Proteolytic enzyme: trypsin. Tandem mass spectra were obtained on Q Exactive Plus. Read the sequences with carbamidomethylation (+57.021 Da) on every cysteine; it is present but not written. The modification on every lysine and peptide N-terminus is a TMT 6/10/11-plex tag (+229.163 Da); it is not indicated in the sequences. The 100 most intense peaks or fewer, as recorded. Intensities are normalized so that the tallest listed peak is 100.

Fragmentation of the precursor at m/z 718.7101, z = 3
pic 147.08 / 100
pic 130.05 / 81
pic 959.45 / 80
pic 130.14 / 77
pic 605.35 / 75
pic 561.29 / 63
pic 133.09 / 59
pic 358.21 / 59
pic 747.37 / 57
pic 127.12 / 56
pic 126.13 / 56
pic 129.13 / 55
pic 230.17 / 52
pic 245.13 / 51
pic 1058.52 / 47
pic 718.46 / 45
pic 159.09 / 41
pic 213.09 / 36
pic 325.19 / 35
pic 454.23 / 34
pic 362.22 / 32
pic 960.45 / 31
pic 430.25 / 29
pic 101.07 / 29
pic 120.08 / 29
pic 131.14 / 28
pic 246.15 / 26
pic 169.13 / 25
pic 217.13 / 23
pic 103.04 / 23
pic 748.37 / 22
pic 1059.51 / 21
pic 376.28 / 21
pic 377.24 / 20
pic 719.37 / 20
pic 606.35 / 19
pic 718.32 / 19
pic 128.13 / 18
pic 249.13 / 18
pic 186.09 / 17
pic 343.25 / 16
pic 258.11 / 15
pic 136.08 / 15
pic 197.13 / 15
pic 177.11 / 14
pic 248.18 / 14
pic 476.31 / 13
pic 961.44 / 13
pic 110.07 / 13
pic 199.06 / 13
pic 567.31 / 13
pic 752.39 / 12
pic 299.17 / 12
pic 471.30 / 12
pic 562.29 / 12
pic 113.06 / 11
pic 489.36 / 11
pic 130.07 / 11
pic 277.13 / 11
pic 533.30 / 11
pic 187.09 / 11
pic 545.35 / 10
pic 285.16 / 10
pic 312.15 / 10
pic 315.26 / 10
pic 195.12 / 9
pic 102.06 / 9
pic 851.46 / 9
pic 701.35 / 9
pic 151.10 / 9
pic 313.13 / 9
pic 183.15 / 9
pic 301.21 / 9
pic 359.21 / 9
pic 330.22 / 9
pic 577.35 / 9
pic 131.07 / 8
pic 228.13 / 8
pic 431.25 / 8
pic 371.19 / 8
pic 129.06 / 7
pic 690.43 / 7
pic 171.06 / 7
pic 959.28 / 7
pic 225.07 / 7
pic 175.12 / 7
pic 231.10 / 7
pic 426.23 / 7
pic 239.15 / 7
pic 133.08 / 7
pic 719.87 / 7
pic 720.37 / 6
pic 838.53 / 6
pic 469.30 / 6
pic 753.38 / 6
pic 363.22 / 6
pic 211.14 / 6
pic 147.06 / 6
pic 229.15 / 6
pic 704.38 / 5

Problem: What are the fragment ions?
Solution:
- 147.08: y1+ +Q
- 246.15: y2+ +V
- 301.21: b1+ +A
- 430.25: b2+ +E
- 561.29: b3+ +M
- 747.37: b4+ +W
- 959.45: b6+ +PD
- 1058.52: b7+ +V
- 129.06: y1-H2O+
- 228.13: y2-H2O+
- 533.30: a3+
- 719.37: a4+
- 285.16: GQV internal
- 299.17: LGQ internal
- 312.15: PDV internal
- 325.19: PVQ internal
- 371.19: QEL internal
- 454.23: PVQE internal
- 567.31: PVQEL internal
- 101.07: imm Q
- 102.06: imm E
- 159.09: imm W
- 230.17: intact tag
- 126.13: tag reporter
- 127.12: tag reporter
- 128.13: tag reporter
- 129.13: tag reporter
- 130.14: tag reporter
- 131.14: tag reporter
- 431.25: b2+ iso1
- 562.29: b3+ iso1
- 748.37: b4+ iso1
- 960.45: b6+ iso1
- 1059.51: b7+ iso1

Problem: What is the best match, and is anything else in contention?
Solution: AEMWPDVPVQELGQVVQ
Chance of being right: 0.99
Other candidates: none close

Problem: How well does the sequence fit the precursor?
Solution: m/z calculated: 718.7083. Resulting error: +2.5 ppm.